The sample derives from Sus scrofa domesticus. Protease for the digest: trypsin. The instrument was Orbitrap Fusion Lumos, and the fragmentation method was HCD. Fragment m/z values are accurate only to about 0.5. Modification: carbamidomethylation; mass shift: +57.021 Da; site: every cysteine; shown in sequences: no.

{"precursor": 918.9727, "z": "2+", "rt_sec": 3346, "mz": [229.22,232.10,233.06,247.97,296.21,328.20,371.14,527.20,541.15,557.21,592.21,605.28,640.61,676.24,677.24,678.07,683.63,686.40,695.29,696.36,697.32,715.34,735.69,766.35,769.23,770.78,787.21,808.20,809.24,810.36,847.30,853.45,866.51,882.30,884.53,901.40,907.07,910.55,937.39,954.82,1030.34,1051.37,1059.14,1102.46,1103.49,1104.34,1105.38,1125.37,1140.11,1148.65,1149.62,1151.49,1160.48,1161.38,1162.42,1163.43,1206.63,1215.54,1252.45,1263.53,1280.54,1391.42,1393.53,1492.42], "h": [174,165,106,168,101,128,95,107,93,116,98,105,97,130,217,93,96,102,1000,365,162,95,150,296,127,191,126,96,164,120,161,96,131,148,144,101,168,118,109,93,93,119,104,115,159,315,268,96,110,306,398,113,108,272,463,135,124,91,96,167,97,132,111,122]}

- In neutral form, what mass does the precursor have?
  Multiplying (m/z − 1.00728) by 2 gives a neutral mass of 1835.931 Da.

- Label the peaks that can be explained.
  695.29 [y6], 696.36 [y6 isotope], 1263.53 [y11-NH3], 769.23 [b7-H2O], 787.21 [b7], 557.21 [b5], 1151.49 [y10], 1393.53 [b13 or y12], 937.39 [y8], 686.40 [b6], 1280.54 [y11], 808.20 [y7]

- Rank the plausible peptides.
  DTVQLETLELPPGCVR[+10.0083]
Match confidence: 99%